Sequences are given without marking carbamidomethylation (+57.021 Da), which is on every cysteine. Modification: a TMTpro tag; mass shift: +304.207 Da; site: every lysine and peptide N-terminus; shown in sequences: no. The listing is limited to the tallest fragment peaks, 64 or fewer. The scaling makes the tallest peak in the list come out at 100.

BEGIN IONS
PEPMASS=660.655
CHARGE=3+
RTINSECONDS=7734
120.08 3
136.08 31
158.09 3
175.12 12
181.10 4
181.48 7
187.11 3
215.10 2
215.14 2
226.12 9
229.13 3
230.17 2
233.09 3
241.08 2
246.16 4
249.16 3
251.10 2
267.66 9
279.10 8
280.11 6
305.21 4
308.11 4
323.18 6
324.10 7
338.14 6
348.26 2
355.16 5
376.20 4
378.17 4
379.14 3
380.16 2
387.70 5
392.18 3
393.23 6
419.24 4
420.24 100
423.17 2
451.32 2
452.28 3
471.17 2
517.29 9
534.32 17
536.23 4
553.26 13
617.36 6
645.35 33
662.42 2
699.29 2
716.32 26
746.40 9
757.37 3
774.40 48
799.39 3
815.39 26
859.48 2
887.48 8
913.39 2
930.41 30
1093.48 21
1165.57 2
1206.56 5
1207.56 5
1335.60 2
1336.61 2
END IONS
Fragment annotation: 120.08 is imm. F | 136.08 is imm. Y | 158.09 is y1-NH3 | 175.12 is y1 | 187.11 is internal DV-CO | 215.10 is internal DV | 226.12 is internal PQ | 229.13 is y2-NH3 | 246.16 is y2 | 251.10 is internal YD-CO | 279.10 is internal YD | 280.11 is internal CF-CO | 305.21 is whole tag | 308.11 is internal CF | 324.10 is internal YC | 355.16 is internal PQE | 376.20 is y3-NH3 | 378.17 is internal YDV | 379.14 is internal CFA | 392.18 is internal LYD | 393.23 is y3 | 420.24 is b1 | 423.17 is internal VYC | 471.17 is internal YCF | 517.29 is b2 | 536.23 is y4-NH3 | 553.26 is y4 | 617.36 is a3 | 645.35 is b3 | 699.29 is y5-NH3 | 716.32 is y5 | 746.40 is a4 | 757.37 is b4-NH3 | 774.40 is b4 | 815.39 is y6 | 859.48 is a5 | 887.48 is b5 | 913.39 is y7-NH3 | 930.41 is y7 | 1093.48 is y8 | 1165.57 is b7 | 1206.56 is y9 | 1207.56 is y9 M+1 | 1335.60 is y10 | 1336.61 is y10 M+1
Assignment: DPQELYDVYCFAR, 0.99
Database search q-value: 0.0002
Protein match: Neurocan core protein (Ncan, P55066)
Location: 243-255
Species: Mus musculus
Order not fixed by the main ion series: none

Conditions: Species listed for the study: Homo sapiens and Mus musculus. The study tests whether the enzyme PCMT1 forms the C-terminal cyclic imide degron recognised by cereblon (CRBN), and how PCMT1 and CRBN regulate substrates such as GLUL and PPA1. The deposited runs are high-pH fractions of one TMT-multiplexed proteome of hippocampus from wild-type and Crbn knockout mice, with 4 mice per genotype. Conditions of this sample: run type: fraction series; material: hippocampus; tmt channels: wild type and Crbn knockout mice (4 each); fraction: 4. Digestion enzyme: trypsin. MS2 spectra: HCD, acquired on Orbitrap Eclipse.